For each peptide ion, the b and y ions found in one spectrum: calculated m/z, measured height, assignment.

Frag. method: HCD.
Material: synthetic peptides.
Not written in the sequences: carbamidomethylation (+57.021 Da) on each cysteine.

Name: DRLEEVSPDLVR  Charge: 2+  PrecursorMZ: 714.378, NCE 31
175.119|24 [y1]
272.135|7 [b2]
274.187|2 [y2]
385.219|2 [b3]
387.271|50 [y3]
514.262|8 [b4]
577.788|1 [b10²⁺]
599.351|7 [y5]
643.305|9 [b5]
656.865|100 [y11²⁺]
686.383|13 [y6]
742.373|5 [b6]
785.452|13 [y7]
829.405|6 [b7]
914.494|11 [y8]
926.458|3 [b8]
1041.485|34 [b9]
1043.537|6 [y9]
1154.569|7 [b10]
1156.621|9 [y10]
1253.637|8 [b11]

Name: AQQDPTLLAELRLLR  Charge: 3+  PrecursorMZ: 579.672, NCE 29
175.119|1 [y1]
200.103|19 [b2]
328.162|2 [b3]
335.740|1 [y5²⁺]
435.780|2 [y7²⁺]
443.188|2 [b4]
492.322|5 [y8²⁺]
548.864|2 [y9²⁺]
599.388|3 [y10²⁺]
647.914|82 [y11²⁺]
705.427|35 [y12²⁺]
769.457|100 [y13²⁺]

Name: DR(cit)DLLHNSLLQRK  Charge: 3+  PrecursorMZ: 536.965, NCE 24
147.113|2 [y1]
273.119|8 [b2]
388.146|4 [b3]
429.761|4 [y7²⁺]
431.272|5 [y3]
476.728|2 [b8²⁺]
498.291|15 [y8²⁺]
544.357|13 [y4]
554.833|21 [y9²⁺]
611.375|17 [y10²⁺]
668.888|100 [y11²⁺]
731.892|2 [b12²⁺]
858.516|1 [y7]

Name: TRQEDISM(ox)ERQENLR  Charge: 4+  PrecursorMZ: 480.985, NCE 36
175.119|14 [y1]
258.132|2 [b4²⁺]
258.156|14 [b2]
288.203|4 [y2]
315.646|8 [b5²⁺]
372.188|5 [b6²⁺]
386.215|15 [b3]
402.246|9 [y3]
408.228|12 [y6²⁺]
472.749|21 [y7²⁺]
515.257|21 [b4]
531.289|5 [y4]
546.267|17 [y8²⁺]
589.783|59 [y9²⁺]
607.295|1 [y14³⁺]
630.284|100 [b5]
646.325|9 [y10²⁺]
659.347|7 [y5]
703.838|3 [y11²⁺]
743.368|5 [b6]

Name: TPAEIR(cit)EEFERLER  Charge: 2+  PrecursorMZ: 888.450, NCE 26
175.119|100 [y1]
199.108|4 [b2]
270.145|4 [b3]
304.162|4 [y2]
399.187|13 [b4]
417.246|11 [y3]
512.271|15 [b5]
573.347|62 [y4]
632.818|4 [y9²⁺]
689.360|65 [y10²⁺]
789.400|63 [y12²⁺]
798.399|16 [b7]
801.394|5 [b13²⁺]
837.926|21 [y13²⁺]
849.458|41 [y6]
927.442|7 [b8]
978.500|31 [y7]
1107.543|23 [y8]
1203.553|13 [b10]
1601.781|28 [b13]

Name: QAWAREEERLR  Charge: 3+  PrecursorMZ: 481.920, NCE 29
175.119|11 [y1]
200.103|7 [b2]
222.656|12 [y3²⁺]
287.177|100 [y4²⁺]
288.203|3 [y2]
351.698|19 [y5²⁺]
386.182|1 [b3]
416.220|5 [y6²⁺]
444.304|1 [y3]
494.270|3 [y7²⁺]
529.789|11 [y8²⁺]
573.347|2 [y4]
578.778|9 [b9²⁺]
613.320|2 [b5]
622.828|45 [y9²⁺]
635.320|8 [b10²⁺]
658.347|27 [y10²⁺]
742.363|5 [b6]
871.406|22 [b7]
1000.448|2 [b8]